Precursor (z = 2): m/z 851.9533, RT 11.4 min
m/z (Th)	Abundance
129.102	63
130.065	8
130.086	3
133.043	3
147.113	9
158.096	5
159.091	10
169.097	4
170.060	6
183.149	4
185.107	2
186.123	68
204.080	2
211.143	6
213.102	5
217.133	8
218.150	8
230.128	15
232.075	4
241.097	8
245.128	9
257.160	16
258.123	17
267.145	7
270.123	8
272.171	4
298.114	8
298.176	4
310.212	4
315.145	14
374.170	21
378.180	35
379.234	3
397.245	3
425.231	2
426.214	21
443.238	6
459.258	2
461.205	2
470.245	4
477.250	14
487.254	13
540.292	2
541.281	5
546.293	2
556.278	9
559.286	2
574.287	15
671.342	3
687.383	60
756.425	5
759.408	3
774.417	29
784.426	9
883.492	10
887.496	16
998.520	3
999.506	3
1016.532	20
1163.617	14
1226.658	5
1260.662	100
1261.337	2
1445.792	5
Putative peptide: WAGKPFELSPLVC(+57.02)AK
Probability: 99%
Chemical formula: C80H123N19O20S; Mass error: +0.5 ppm; Bond coverage: 11 of 14; Precursor neutral mass: 1701.892 Da; Order taken from the database: W1-A2, F6-E7, P10-L11
Peak identities:
147.113 → y1
218.150 → y2
378.180 → y3
477.250 → y4
687.383 → y6
774.417 → y7
887.496 → y8
1163.617 → y10
1260.662 → y11
1445.792 → y13
258.123 → b2
315.145 → b3
443.238 → b4
540.292 → b5
1016.532 → b9
1226.658 → b11
129.102 → y1-H2O
130.086 → y1-NH3
425.231 → b4-H2O
426.214 → b4-NH3
998.520 → b9-H2O
999.506 → b9-NH3
230.128 → a2
183.149 → PL-CO internal
186.123 → GK internal
204.080 → C(+57.02)A-CO internal
211.143 → PL internal
217.133 → PF-CO internal
232.075 → C(+57.02)A internal
245.128 → PF internal
257.160 → AGK internal
298.176 → LSP internal
310.212 → PLV internal
374.170 → PFE internal
397.245 → SPLV internal
470.245 → PLVC(+57.02) internal
487.254 → PFEL internal
541.281 → PLVC(+57.02)A internal
574.287 → PFELS internal
671.342 → PFELSP internal
133.043 → imm C(cam)
159.091 → imm W

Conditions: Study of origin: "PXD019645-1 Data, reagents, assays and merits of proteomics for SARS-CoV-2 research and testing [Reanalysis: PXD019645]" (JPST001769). Digestion was done with trypsin. Acquired on Orbitrap Fusion Lumos.